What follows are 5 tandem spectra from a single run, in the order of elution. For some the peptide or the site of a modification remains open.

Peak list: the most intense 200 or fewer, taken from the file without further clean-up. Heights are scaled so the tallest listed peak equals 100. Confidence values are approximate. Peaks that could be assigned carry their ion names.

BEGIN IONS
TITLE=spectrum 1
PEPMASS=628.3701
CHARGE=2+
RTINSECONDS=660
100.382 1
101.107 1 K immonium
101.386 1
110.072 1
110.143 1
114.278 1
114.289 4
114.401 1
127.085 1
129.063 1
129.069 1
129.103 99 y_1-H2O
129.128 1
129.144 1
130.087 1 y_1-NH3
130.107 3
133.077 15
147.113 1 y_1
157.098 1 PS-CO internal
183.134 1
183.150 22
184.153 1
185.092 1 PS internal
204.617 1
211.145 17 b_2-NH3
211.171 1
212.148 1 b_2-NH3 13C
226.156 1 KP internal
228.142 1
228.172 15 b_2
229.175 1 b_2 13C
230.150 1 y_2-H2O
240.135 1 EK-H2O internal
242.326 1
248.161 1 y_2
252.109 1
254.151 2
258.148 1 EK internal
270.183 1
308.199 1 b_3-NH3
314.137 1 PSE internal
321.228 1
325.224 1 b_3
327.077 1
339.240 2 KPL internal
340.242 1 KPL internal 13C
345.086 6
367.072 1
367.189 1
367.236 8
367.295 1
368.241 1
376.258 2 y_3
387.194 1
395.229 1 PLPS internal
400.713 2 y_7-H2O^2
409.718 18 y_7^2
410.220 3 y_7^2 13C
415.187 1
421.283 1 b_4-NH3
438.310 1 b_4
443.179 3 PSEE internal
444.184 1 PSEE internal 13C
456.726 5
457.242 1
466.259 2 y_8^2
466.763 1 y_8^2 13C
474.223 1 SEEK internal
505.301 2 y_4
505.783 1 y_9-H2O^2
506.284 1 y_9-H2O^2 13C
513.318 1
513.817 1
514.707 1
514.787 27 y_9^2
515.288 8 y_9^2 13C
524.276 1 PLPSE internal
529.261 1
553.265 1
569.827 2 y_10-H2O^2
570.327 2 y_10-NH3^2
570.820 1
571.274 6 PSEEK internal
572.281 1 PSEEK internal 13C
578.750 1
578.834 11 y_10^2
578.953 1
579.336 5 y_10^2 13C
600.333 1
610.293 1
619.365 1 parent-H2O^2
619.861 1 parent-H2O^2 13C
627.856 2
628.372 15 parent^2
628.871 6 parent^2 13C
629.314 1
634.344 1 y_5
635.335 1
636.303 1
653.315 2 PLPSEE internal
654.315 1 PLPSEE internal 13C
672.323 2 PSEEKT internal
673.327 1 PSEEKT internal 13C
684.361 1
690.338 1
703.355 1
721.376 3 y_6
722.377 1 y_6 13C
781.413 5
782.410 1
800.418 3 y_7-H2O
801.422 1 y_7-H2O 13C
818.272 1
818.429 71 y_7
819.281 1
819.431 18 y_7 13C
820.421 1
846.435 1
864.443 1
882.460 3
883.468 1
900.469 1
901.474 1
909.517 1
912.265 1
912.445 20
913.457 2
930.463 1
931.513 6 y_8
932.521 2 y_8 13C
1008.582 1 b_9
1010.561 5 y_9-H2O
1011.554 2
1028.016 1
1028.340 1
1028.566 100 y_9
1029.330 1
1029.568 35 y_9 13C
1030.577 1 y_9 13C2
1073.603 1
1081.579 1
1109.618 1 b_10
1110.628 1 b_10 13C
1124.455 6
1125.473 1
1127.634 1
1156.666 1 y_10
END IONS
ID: VKPLPSEEKTK 99%
Error: +5.8 ppm | Backbone bonds with an ion: 10 of 10 | Source protein: Co-chaperonin GroES (groES, A0A1M6E6F8) | Residues: 12-22 | Neutral mass: 1254.726 Da | Order not fixed by the main ion series: none

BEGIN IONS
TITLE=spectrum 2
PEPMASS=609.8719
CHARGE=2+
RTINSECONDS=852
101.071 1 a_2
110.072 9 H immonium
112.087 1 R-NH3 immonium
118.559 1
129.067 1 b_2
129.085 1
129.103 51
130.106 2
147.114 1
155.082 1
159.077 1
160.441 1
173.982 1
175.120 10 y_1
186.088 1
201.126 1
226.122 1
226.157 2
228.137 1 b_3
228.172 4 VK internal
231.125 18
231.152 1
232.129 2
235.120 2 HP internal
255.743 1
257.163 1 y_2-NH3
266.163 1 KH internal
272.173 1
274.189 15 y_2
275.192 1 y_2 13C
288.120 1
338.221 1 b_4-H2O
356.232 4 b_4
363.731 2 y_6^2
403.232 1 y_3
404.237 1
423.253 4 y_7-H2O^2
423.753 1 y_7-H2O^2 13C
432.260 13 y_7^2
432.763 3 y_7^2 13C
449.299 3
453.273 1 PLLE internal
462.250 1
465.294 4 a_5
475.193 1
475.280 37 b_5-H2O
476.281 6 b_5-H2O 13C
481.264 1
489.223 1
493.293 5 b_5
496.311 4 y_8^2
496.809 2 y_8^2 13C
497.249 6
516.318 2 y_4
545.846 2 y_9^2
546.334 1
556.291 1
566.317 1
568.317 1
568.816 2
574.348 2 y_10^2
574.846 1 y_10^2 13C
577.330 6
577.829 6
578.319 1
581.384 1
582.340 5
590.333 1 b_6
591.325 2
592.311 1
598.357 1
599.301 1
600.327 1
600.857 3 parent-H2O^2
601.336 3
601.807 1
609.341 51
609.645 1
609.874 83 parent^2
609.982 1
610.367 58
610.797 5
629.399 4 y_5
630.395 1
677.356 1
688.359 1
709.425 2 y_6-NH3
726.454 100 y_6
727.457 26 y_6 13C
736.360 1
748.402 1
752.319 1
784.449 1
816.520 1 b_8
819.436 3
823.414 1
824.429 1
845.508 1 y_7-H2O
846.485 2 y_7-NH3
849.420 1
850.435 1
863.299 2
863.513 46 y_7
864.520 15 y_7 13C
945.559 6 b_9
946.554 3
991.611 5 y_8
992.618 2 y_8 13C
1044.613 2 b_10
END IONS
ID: AGVKHPLLEVR 99%
Error: +3.9 ppm | Backbone bonds with an ion: 10 of 10 | Source protein: ATP synthase gamma chain (atpG, A0A1M6HNZ6) | Residues: 61-71 | Neutral mass: 1217.729 Da | Order not fixed by the main ion series: none

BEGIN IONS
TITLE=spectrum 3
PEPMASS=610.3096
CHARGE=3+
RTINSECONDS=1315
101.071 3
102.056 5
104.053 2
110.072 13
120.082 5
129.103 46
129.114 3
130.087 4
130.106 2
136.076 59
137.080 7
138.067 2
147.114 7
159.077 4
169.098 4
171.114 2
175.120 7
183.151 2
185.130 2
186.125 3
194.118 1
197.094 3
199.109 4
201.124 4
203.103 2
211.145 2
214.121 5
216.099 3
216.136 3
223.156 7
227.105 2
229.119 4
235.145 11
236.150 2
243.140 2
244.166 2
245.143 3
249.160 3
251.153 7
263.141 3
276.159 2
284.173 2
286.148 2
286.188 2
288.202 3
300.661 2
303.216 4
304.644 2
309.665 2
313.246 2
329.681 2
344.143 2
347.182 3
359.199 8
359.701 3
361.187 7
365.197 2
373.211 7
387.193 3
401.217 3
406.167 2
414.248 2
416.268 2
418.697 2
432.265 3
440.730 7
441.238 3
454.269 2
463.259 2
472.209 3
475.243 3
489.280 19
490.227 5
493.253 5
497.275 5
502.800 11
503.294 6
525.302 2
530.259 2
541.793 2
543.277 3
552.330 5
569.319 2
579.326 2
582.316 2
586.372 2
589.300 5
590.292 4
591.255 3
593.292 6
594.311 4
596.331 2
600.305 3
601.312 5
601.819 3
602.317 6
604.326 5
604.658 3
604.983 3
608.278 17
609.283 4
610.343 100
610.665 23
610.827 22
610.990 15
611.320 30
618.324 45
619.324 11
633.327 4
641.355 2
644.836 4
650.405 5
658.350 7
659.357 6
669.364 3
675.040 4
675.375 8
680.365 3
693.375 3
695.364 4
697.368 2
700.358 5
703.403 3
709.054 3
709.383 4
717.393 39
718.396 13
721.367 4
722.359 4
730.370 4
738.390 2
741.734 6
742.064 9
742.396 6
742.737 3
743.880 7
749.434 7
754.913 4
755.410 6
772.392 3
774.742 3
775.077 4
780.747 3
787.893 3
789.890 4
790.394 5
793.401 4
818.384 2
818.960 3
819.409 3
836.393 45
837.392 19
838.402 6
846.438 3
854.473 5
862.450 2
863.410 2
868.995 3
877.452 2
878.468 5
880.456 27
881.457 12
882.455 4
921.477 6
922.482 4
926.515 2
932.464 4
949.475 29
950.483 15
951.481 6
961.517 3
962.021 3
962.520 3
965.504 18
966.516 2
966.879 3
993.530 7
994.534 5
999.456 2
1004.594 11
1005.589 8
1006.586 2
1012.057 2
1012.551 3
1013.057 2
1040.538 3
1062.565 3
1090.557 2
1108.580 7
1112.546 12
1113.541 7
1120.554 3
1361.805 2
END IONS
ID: not identified
Neutral mass: 1827.907 Da

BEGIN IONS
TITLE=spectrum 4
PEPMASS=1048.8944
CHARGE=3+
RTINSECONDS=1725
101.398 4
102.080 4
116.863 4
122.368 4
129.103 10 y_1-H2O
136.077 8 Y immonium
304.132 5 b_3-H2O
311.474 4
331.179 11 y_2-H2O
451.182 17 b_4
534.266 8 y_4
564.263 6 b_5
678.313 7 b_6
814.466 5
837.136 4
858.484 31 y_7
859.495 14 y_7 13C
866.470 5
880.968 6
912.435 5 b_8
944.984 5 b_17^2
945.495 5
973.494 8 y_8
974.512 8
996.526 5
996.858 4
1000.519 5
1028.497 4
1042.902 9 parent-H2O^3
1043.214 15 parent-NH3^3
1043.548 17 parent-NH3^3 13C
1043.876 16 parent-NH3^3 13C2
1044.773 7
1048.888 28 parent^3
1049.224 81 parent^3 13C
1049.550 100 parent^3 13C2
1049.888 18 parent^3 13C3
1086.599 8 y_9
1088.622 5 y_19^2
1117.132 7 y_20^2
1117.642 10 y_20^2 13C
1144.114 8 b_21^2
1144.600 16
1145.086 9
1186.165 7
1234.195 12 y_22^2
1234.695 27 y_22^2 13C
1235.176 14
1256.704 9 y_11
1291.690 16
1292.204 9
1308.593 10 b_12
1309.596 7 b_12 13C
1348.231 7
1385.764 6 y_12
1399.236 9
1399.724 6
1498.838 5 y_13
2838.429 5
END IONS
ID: ASYEINPHGPNQPIKLEGLIDPVKGQW[+15.9949]K 40%
Neutral mass: 3143.661 Da

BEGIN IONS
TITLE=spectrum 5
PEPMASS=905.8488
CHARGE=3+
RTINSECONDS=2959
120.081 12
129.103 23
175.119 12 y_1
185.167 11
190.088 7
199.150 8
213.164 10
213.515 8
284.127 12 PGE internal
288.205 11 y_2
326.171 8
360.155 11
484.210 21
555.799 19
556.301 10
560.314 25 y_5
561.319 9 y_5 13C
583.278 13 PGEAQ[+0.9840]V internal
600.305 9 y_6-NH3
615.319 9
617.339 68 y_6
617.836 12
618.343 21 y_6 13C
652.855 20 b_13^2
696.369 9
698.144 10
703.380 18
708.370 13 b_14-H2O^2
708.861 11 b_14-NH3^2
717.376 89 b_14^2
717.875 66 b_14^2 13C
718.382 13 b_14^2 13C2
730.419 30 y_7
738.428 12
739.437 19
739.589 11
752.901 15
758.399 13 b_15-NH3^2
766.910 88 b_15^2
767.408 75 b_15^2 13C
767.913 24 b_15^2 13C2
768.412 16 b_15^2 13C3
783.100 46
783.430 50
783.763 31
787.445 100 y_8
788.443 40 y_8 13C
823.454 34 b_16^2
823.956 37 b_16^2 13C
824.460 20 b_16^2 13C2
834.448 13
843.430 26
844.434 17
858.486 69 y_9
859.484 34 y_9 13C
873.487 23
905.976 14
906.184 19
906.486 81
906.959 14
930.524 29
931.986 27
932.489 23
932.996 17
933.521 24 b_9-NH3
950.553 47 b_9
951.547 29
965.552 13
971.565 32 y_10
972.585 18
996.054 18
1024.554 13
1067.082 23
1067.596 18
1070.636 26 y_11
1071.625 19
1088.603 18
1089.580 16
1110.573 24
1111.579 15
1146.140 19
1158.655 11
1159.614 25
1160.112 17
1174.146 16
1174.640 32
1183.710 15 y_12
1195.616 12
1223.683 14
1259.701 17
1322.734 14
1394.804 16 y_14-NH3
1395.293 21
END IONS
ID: QGDGLRPLLPGEAQ[+0.9840]VIVLAGLGGNTIR 98%
Error: +6.1 ppm | Backbone bonds with an ion: 13 of 26 | Source protein: tRNA (Adenine22-N1)-methyltransferase (SAMN02745219_03361, A0A1M6M861) | Residues: 73-99 | Neutral mass: 2714.525 Da | Order not fixed by the main ion series: Q1-L9, P10-A13, G23-T25

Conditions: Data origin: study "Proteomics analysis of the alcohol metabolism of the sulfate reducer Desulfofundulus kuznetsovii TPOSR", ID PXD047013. Species: Desulfofundulus sp. TPOSR. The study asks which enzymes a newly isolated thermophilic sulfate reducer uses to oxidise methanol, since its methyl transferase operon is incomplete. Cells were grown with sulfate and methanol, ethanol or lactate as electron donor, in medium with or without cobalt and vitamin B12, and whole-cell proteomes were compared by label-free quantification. Sample conditions: strain: TPOSR (DSM 110707); genome: GCF_011393055.1; material: cells; treatment: lactate (20 mM) as electron donor; time: mid-exponential phase. Peptides were generated by digestion with trypsin. For these measurements the instrument was Orbitrap Exploris 480 and fragmentation was done by HCD.